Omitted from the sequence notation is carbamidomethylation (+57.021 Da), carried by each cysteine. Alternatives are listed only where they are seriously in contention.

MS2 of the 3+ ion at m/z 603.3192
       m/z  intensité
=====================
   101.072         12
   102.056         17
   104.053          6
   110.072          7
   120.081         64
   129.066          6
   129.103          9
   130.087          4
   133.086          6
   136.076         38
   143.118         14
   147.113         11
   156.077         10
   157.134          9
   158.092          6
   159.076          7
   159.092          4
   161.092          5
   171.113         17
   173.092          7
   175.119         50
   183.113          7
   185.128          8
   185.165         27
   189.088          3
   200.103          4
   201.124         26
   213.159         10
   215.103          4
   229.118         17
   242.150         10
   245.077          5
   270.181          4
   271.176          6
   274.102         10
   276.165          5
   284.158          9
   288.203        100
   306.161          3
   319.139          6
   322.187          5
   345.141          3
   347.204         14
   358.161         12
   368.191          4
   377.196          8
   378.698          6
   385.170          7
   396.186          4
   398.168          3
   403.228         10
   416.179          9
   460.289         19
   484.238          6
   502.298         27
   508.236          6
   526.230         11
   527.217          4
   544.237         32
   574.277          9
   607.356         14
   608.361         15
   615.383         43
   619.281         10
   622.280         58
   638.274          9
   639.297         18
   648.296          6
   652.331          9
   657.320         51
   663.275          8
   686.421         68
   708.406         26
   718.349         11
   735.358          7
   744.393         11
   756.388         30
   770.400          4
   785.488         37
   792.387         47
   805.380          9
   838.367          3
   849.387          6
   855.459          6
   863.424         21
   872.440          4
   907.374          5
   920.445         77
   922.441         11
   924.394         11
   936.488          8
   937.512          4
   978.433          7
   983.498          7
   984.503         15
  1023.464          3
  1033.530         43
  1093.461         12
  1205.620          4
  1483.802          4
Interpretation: TSNYSIEEVVAIVDIR [99%]
Chemical formula: C79H130N20O28; Explained intensity: 30%; Bonds covered: 9 of 15; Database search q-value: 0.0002; Taxon: Trypanosoma brucei; Observed mass: 1806.936 Da
Ion assignments: 102.056 -> imm E, 136.076 -> imm Y, 158.092 -> y1-NH3+, 161.092 -> a2+, 175.119 -> y1+, 189.088 -> b2+, 270.181 -> internal-VVA, 271.176 -> y2-NH3+, 288.203 -> y2+, 358.161 -> internal-EEV, 403.228 -> y3+, 502.298 -> y4+, 615.383 -> y5+, 648.296 -> b6-H2O+, 686.421 -> y6+, 785.488 -> y7+, 907.374 -> b8-NH3+, 924.394 -> b8+, 1023.464 -> b9+

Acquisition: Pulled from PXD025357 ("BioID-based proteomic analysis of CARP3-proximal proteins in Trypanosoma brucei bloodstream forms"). Species of origin: Trypanosoma brucei. Conditions of this sample: material: cells; time: bloodstream form. Digestion of the proteins employed trypsin. The instrument used was Q Exactive. Where isotope peaks gave a fragment's charge, it was converted to its singly charged m/z.